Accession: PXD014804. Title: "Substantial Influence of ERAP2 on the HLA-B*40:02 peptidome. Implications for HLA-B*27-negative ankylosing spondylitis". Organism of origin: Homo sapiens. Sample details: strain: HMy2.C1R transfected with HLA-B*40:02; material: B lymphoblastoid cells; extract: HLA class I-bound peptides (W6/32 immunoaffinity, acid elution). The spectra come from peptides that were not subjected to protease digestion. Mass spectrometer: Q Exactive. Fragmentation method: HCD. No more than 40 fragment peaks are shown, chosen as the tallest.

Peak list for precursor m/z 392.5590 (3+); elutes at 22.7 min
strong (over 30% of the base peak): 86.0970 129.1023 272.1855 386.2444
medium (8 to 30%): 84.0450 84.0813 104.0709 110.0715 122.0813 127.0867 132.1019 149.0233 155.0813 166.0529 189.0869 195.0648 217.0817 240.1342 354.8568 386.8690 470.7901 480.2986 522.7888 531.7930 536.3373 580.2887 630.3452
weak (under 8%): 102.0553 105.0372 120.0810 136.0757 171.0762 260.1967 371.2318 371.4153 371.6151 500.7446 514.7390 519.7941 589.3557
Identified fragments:
y1 +L: 132.1019
y2 +K: 260.1967
y5 +SIE: 589.3557
y8++ +NKK: 480.2986
b2 +SE: 217.0817
b9++: 522.7888
y3-H2O: 371.2318
a2: 189.0869
imm E-H2O: 84.0450
imm K-NH3: 84.0813
imm L/I: 86.0970
imm E: 102.0553
Peptide: SENKKSIEKL (confidence 90%)
Formula: C50H90N14O18
Error: -0.5 ppm
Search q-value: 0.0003
Source protein: Transport and Golgi organization protein 1 homolog (MIA3, Q5JRA6)
Position in protein: 1305-1314
Species: Homo sapiens
Neutral mass: 1174.655 Da